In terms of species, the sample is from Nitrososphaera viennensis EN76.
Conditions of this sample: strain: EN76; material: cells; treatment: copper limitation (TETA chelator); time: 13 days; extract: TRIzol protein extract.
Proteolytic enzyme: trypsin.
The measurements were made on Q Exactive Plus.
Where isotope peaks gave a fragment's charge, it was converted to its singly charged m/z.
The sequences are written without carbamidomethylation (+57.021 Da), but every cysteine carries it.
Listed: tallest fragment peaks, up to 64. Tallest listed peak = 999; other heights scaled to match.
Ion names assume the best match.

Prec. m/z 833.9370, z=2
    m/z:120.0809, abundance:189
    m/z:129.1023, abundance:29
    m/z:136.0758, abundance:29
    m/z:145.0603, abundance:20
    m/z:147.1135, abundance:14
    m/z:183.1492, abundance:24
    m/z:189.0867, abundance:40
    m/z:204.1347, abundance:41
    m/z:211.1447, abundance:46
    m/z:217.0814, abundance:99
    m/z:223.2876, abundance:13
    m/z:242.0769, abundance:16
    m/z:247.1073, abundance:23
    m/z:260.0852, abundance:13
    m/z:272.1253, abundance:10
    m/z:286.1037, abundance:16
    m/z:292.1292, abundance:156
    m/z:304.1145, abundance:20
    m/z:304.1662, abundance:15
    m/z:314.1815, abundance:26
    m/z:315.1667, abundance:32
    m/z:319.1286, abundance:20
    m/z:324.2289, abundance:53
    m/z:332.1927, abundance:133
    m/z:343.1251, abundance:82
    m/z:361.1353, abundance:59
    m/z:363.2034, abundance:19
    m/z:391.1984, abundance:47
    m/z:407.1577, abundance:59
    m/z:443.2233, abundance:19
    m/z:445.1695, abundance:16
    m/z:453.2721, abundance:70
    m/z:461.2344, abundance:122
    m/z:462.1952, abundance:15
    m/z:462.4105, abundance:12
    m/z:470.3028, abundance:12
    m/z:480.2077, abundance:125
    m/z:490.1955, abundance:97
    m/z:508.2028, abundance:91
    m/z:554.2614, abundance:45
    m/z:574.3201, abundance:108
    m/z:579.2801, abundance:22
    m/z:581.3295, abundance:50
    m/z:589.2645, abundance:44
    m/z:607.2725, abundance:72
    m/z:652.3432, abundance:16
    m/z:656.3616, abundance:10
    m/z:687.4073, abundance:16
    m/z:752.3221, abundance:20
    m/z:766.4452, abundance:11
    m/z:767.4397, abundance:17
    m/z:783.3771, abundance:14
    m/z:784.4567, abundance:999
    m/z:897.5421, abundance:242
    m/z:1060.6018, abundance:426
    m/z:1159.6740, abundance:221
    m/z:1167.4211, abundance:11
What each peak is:
imm. F	120.0809
y1-H2O	129.1023
imm. Y	136.0758
internal SG	145.0603
y1	147.1135
internal IP-CO	183.1492
a2	189.0867
y2	204.1347
internal IP	211.1447
b2	217.0814
b3-H2O	286.1037
internal SGF	292.1292
b3	304.1145
internal GFV	304.1662
y3-H2O	314.1815
y3-NH3	315.1667
internal IPL	324.2289
y3	332.1927
b4-H2O	343.1251
b4	361.1353
internal SGFV	391.1984
internal DSGF	407.1577
y4-H2O	443.2233
internal PLLE	453.2721
y4	461.2344
a5	480.2077
b5-H2O	490.1955
b5	508.2028
y5	574.3201
a6	579.2801
internal PLLEQ	581.3295
b6-H2O	589.2645
b6	607.2725
y6	687.4073
b7-H2O	752.3221
y7-H2O	766.4452
y7	784.4567
y8	897.5421
y9	1060.6018
y10	1159.6740
Sequence: TDSGFVYIPLLEQGK
P(correct): 0.99
Modified residues: none
Chemical formula: C77H119N17O24
Error: -1.2 ppm
Intensity explained: 93%
Bond coverage: 13 of 14
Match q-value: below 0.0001
From protein: Putative NADPH-dependent F420 reductase (NVIE_027500, A0A060HVF9)
Residues: 131-145
Species: Nitrososphaera viennensis
Neutral mass: 1665.859 Da
Order not fixed by the main ion series: T1-D2